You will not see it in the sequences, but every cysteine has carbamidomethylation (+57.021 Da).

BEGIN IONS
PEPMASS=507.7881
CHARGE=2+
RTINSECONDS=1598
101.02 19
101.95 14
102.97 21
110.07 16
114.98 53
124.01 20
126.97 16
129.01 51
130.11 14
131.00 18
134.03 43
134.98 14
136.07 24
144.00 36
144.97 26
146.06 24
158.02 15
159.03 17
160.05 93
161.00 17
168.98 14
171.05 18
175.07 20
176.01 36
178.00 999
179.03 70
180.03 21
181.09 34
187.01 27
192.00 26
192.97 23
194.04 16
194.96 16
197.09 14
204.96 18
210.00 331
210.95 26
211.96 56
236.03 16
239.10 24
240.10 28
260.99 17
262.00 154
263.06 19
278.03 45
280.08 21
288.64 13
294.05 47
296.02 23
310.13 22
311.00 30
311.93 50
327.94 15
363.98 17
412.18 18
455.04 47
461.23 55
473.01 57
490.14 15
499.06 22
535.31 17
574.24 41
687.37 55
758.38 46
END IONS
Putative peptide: QQALIAQSR
Match confidence: 90%
PTMs: none
Chemical formula: C42H75N15O14
Monoisotopic mass: 1013.5618 Da
Share of listed intensity explained: 14%
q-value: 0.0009
Observed mass: 1013.562 Da
Explained peaks:
- 239.10: b2-H2O
- 240.10: b2-NH3
- 262.00: y2
- 310.13: b3-H2O
- 311.00: b3-NH3
- 461.23: y4
- 574.24: y5
- 687.37: y6
- 758.38: y7

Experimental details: Proteolysis was carried out with trypsin. Note that fragmentation was by HCD. MS2 resolution: low (0.5 m/z tolerance).